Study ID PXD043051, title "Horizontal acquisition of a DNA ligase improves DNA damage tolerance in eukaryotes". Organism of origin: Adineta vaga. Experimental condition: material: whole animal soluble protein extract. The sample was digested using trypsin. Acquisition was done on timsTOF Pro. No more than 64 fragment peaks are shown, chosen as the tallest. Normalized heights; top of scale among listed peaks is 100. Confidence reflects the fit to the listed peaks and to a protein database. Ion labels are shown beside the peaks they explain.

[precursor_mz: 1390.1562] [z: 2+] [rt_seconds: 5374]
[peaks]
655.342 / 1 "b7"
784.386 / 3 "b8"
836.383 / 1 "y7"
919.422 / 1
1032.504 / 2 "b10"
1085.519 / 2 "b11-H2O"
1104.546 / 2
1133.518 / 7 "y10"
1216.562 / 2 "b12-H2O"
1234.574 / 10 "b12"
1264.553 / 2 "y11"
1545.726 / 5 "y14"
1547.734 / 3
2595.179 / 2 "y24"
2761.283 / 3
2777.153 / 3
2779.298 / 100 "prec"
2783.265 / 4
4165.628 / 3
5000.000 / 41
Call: LAGDANLEFTAMPALMPAEVQMDSEK (90%)
Modified residues: none; Calculated mass: 2778.2914 Da; Explained intensity: 70%; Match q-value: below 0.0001; Neutral mass: 2778.298 Da; Order taken from the database: L1-A2, G3-L7, F9-T10, A11-M12, P13-L15, P17-E19, V20-K26